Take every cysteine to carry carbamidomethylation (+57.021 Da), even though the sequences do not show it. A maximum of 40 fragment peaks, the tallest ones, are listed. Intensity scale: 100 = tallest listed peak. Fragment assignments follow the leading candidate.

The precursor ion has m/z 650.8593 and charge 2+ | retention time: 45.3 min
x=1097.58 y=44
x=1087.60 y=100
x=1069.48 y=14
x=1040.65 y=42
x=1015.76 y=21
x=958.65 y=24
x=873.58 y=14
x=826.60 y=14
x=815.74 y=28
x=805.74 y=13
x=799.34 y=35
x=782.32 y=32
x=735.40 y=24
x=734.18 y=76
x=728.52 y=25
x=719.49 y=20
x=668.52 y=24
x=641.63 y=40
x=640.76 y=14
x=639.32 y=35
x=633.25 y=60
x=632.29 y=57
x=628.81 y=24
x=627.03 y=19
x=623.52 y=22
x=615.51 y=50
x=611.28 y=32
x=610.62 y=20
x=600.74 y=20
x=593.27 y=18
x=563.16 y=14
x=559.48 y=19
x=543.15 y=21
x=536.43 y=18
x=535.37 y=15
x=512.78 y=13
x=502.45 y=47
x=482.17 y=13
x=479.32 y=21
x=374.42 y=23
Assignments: 374.42 y4, 502.45 y5, 615.51 y6, 728.52 y7, 815.74 y8, 958.65 y9, 1087.60 y10, 799.34 b7, 1040.65 b9, 1097.58 b10, 668.52 b6-H2O, 641.63 parent-H2O(2+)
Proposed peptide: NVEE[+14.0157]SLLQLGGK
Confidence in the match: 80%
Other possibilities: NVE[+14.0157]ESLLQLGGK (confidence 5%)
Observed mass: 1299.704 Da

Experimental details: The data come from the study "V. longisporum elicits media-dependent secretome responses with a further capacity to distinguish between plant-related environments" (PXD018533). Organism(s): Verticillium longisporum. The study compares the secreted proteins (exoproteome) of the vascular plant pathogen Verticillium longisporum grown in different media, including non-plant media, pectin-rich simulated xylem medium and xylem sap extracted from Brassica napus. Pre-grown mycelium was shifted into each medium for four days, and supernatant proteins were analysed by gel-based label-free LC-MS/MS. Recorded for this sample: strain: Vl43; material: culture supernatant (exoproteome); medium: simulated xylem medium; time: 4 days in test medium after 4 days pre-culture. Digestion enzyme: trypsin. Spectra from LTQ Orbitrap Velos, fragmentation method CID. Fragment masses are of low resolution, good to about 0.5 m/z.